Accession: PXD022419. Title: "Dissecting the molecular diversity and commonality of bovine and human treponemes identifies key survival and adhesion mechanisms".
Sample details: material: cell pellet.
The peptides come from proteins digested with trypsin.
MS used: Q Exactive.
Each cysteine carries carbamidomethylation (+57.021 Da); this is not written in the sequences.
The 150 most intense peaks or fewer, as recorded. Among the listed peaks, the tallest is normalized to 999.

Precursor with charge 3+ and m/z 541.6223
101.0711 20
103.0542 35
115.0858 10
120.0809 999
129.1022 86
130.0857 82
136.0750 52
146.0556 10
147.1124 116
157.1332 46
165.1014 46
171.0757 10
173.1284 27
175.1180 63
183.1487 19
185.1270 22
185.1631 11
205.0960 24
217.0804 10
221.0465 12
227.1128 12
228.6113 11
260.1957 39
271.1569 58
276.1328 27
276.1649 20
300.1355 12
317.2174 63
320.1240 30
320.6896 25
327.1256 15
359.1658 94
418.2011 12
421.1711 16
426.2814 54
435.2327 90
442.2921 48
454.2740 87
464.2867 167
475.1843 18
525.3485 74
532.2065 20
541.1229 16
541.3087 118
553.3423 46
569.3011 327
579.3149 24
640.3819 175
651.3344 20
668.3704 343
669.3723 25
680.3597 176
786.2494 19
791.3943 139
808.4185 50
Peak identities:
101.0711: immonium Q
120.0809: immonium F
129.1022: y1-H2O
130.0857: y1-NH3
147.1124: y1
205.0960: internal FG
217.0804: internal TD
228.6113: b4++
260.1957: y2
276.1328: internal FQ
317.2174: y3
320.1240: internal DFG
359.1658: b3
421.1711: internal TDFG
454.2740: internal SRPL
464.2867: y4
541.3087: a5
569.3011: b5
579.3149: y5
668.3704: b6
669.3723: b6 isotope
680.3597: y6
791.3943: y7-NH3
808.4185: y7
Peptide: N[Deamidated]SRPLVFQTDFGLK [95%]
Modifications: deamidation on N1
Formula: C74H115N19O22
Monoisotopic mass: 1621.8464 Da
Matched intensity: 74%
Cleavages seen: 11 of 13
From protein: DNA-directed RNA polymerase subunit delta (HMPREF9195_01507, A0AA87NLR2)
Protein positions: 30-43
Observed mass: 1621.845 Da
Stretches of unproven order: N1-R3